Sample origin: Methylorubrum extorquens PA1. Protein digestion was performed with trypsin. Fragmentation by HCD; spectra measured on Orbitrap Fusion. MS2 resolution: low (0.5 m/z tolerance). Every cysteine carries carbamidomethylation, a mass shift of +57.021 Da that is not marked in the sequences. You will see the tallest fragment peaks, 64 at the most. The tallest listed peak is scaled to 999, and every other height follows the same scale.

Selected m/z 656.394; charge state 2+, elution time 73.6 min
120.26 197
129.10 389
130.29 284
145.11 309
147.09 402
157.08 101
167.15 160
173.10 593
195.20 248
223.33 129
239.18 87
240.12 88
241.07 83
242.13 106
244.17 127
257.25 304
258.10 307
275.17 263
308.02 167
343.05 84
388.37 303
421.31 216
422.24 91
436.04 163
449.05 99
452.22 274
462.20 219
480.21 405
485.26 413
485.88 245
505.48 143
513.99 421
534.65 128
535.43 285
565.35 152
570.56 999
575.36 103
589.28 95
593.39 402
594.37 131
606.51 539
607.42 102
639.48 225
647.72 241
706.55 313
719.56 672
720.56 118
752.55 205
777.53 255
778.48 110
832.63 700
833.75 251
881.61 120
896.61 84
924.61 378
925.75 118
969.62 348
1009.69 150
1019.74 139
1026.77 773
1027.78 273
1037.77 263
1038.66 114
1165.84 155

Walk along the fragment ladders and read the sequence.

The neutral mass is 1310.773 Da for the 2+ precursor at m/z 656.394.

y series, read from the C-terminus, starting from water plus a proton (19.018):
y1 147.09: +128.07 = K/Q
y2 275.17: +128.08 = K/Q
y3 388.37: +113.20 = L/I
y4 535.43: +147.06 = F
y5 606.51: +71.08 = A
y6 719.56: +113.05 = L/I
y7 832.63: +113.07 = L/I
y8 969.62: +136.99 = H
y9 1026.77: +57.15 = G
Remaining mass between the last y ion and MH+: 285.01 = perhaps E + R, or V + W (order unknown)

The b series is read from the N-terminus and starts from a proton (1.007):
b2 173.10: +172.09 = perhaps A + T, or D + G (order unknown)
b4 343.05: +169.95 = perhaps A + V, or G + L/I (order unknown)
b5 480.21: +137.16 = H
b6 593.39: +113.18 = L/I
b7 706.55: +113.16 = L/I
b8 777.53: +70.98 = A
b9 924.61: +147.08 = F
b10 1037.77: +113.16 = L/I
b11 1165.84: +128.07 = K/Q
Last b -> MH+ - H2O (whole peptide): 127.93 = K/Q

Given the precursor mass, the b ion at 173.10 and the y ion at 1026.77 break bonds that are 112.92 apart: L/I

These steps get as far as (172.09 Da)LGHLLAFL(K/Q)(K/Q), leaving the gaps open. L = Leu or Ile.

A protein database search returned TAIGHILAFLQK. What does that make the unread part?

172.09 Da is TA, whose residues add up to 172.085.
The whole peptide comes to 1310.771 Da, against 1310.773 measured.

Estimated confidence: firm
Ions assigned: 120.26 -> F immonium; 129.10 -> y1-H2O+; 145.11 -> a2+; 147.09 -> y1+; 173.10 -> b2+; 257.25 -> y2-H2O+; 258.10 -> a3+; 275.17 -> y2+; 343.05 -> b4+; 388.37 -> y3+; 452.22 -> a5+; 462.20 -> b5-H2O+; 480.21 -> b5+; 485.26 -> y8++; 513.99 -> y9++; 535.43 -> y4+; 570.56 -> y10++; 575.36 -> b6-H2O+; 593.39 -> b6+; 594.37 -> b6+ isotope; 606.51 -> y5+; 607.42 -> y5+ isotope; 647.72 -> precursor-H2O++; 706.55 -> b7+; 719.56 -> y6+; 720.56 -> y6+ isotope; 777.53 -> b8+; 778.48 -> b8+ isotope; 832.63 -> y7+; 833.75 -> y7+ isotope; 924.61 -> b9+; 925.75 -> b9+ isotope; 969.62 -> y8+; 1009.69 -> y9-NH3+ or a10+; 1019.74 -> b10-H2O+; 1026.77 -> y9+; 1027.78 -> y9+ isotope; 1037.77 -> b10+; 1038.66 -> b10+ isotope; 1165.84 -> b11+